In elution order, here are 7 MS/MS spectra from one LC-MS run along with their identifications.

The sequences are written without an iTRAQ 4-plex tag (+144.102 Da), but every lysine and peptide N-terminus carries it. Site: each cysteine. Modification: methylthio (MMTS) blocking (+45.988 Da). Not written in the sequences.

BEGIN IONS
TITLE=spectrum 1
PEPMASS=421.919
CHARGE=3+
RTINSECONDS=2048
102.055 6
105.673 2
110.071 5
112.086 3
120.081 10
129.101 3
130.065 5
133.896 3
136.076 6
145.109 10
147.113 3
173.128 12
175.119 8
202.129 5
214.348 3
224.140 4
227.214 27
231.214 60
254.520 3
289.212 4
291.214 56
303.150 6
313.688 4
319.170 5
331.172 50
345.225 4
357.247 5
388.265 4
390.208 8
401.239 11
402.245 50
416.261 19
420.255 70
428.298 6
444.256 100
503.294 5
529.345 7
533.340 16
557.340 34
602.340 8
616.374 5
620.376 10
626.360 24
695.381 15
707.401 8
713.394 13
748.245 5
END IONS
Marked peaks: 291.214 = y1, 420.255 = y2, 533.340 = y3, 620.376 = y4, 707.401 = y5, 202.129 = b1, 331.172 = b2, 444.256 = b3, 557.340 = b4, 402.245 = y2-H2O, 626.360 = b5-H2O, 713.394 = b6-H2O, 416.261 = a3, 529.345 = a4, 401.239 = LLSS internal, 102.055 = immonium E, 145.109 = whole tag
Match: GELLSSIEK
Chance of being right: 0.99
Chemical formula: C50[13C]6H98N12[15N]2O18
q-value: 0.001

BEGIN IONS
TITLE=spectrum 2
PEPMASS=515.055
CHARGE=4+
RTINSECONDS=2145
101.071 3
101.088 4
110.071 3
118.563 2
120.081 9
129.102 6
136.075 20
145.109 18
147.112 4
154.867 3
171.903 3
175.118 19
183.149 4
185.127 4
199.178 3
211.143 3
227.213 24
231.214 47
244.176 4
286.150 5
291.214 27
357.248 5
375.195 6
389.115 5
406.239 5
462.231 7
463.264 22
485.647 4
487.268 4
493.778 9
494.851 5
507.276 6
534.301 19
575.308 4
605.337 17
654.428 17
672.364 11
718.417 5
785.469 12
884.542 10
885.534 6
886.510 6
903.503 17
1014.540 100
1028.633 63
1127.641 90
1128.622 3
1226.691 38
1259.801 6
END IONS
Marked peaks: 291.214 = y1, 406.239 = y2, 463.264 = y3, 534.301 = y4, 605.337 = y5, 718.417 = y6, 1014.540 = b7, 1127.641 = b8, 1226.691 = b9, 185.127 = LA internal, 101.071 = immonium Q, 145.109 = whole tag
Match: KPAEDGQLVILAAGDK
Chance of being right: 0.99
Chemical formula: C83[13C]9H157N22[15N]3O27
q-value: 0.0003

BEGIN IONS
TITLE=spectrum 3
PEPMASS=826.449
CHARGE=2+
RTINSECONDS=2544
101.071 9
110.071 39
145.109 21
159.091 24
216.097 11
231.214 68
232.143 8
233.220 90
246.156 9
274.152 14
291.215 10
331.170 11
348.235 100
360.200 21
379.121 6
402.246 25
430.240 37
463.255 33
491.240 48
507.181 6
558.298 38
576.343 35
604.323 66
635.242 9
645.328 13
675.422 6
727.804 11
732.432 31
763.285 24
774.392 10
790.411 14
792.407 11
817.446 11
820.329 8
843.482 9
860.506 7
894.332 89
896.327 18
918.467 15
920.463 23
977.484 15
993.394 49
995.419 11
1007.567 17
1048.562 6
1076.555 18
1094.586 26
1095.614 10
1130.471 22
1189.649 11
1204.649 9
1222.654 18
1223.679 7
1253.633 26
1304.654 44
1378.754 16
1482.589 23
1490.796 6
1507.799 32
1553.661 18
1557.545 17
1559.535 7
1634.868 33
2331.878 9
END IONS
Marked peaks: 291.215 = y1, 348.235 = y2, 463.255 = y3, 576.343 = y4, 675.422 = y5, 732.432 = y6, 860.506 = y7, 1007.567 = y8, 1094.586 = y9, 1222.654 = y10, 1378.754 = y12, 274.152 = b1, 331.170 = b2, 430.240 = b3, 558.298 = b4, 645.328 = b5, 792.407 = b6, 920.463 = b7, 977.484 = b8, 1076.555 = b9, 1189.649 = b10, 1304.654 = b11, 843.482 = y7-NH3, 1204.649 = y10-H2O, 774.392 = b6-H2O, 246.156 = a1, 402.246 = a3, 817.446 = prec-H2O++, 216.097 = QS internal, 101.071 = immonium Q, 145.109 = whole tag
Match: EGVQSFQGVLDGK
Chance of being right: 0.99
Chemical formula: C67[13C]6H118N18[15N]2O23
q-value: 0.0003

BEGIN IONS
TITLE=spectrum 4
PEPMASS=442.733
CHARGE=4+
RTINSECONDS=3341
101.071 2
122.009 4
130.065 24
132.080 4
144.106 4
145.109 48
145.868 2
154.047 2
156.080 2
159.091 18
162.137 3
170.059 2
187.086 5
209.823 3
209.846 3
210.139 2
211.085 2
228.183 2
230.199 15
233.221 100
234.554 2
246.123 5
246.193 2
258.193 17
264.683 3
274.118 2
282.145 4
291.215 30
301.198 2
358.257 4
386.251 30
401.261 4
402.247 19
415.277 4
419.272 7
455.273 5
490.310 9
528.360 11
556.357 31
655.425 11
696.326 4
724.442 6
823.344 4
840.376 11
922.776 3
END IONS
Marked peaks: 291.215 = y1, 419.272 = y2, 210.139 = y2++, 490.310 = y3, 696.326 = y5, 840.376 = y7, 258.193 = b1, 386.251 = b2, 556.357 = b4, 655.425 = b5, 401.261 = y2-H2O, 402.247 = y2-NH3, 724.442 = b6-H2O, 230.199 = a1, 358.257 = a2, 415.277 = a3, 528.360 = a4, 246.123 = SW-CO internal, 274.118 = SW internal, 101.071 = immonium Q, 159.091 = immonium W, 145.109 = whole tag
Match: LQGIVSWGSGCAQK
Chance of being right: 0.99
Chemical formula: C71[13C]6H126N20[15N]2O21S2
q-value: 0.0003

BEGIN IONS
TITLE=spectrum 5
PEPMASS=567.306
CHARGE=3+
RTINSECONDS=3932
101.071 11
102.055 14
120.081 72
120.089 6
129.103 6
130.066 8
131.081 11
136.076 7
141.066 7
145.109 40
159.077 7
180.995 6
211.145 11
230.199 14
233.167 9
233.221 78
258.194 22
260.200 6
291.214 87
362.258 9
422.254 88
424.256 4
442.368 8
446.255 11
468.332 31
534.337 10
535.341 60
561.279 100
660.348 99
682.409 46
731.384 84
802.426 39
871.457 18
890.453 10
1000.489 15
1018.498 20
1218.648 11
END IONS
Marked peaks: 291.214 = y1, 422.254 = y2, 535.341 = y3, 682.409 = y4, 258.194 = b1, 446.255 = b3, 561.279 = b4, 660.348 = b5, 731.384 = b6, 802.426 = b7, 1018.498 = b9, 871.457 = b8-H2O, 1000.489 = b9-H2O, 230.199 = a1, 131.081 = AS-CO internal, 141.066 = AS-H2O internal, 159.077 = AS internal, 102.055 = immonium E, 120.081 = immonium F, 145.109 = whole tag
Match: IGMDVAASEFLMK
Chance of being right: 0.99
Chemical formula: C70[13C]6H126N16[15N]2O21S2
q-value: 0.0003

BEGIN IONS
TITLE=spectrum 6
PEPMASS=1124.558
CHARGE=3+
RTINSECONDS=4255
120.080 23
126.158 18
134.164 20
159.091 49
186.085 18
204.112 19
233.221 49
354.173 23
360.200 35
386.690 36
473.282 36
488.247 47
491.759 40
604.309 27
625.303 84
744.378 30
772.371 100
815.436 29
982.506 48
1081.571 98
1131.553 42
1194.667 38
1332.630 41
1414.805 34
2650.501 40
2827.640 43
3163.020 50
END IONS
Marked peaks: 360.200 = y3, 473.282 = y4, 815.436 = y7, 1131.553 = y10, 1332.630 = y12, 488.247 = b3, 625.303 = b4, 772.371 = b5, 386.690 = b5++, 982.506 = b7, 491.759 = b7++, 1081.571 = b8, 1194.667 = b9, 744.378 = a5, 186.085 = NA internal, 120.080 = immonium F, 159.091 = immonium W
Match: LDDHFPLVIWQTGSGTQSNMNANEVIANR
Chance of being right: 0.90
Chemical formula: C143[13C]3H227N42[15N]O47S
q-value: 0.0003

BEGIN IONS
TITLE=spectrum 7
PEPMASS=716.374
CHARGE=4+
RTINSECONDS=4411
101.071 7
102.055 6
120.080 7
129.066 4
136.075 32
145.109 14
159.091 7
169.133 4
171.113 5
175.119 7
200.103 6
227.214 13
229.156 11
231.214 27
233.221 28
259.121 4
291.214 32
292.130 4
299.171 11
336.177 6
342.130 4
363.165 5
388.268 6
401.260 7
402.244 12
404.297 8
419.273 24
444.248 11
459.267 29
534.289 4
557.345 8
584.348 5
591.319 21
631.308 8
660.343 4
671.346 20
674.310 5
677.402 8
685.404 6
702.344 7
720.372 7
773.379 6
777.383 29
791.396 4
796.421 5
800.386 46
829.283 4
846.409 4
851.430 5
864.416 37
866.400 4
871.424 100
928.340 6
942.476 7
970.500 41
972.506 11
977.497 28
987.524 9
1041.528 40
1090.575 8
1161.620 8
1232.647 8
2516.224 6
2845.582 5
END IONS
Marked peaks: 291.214 = y1, 591.319 = y4, 777.383 = y6, 864.416 = y7, 977.497 = y8, 1090.575 = y9, 1161.620 = y10, 1232.647 = y11, 459.267 = b3, 671.346 = b5, 800.386 = b6, 871.424 = b7, 970.500 = b8, 1041.528 = b9, 402.244 = y2-H2O, 702.344 = y5-H2O, 846.409 = y7-H2O, 987.524 = y19-H2O++, 129.066 = GA internal, 171.113 = AV internal, 200.103 = QA internal, 292.130 = AYG internal, 299.171 = AVQ internal, 342.130 = PDE internal, 363.165 = AYGA internal, 101.071 = immonium Q, 102.055 = immonium E, 136.075 = immonium Y, 145.109 = whole tag
Match: SINPDEAVAYGAAVQAAILSGEGNEK
Chance of being right: 0.99
Chemical formula: C118[13C]6H200N32[15N]2O43
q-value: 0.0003

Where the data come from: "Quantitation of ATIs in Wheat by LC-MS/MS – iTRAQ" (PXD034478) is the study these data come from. Species listed for the study: Triticum aestivum and Triticum turgidum subsp. durum. Sample conditions: material: wholemeal flour (grain); extract: total extractable protein (50% 1-propanol, Tris-HCl, DTT), tryptic peptides; itraq mix: control cultivar (114, 116) and ATI-silenced line (115, 117). Proteins were cut into peptides with trypsin. The measurements were made on Q Exactive HF.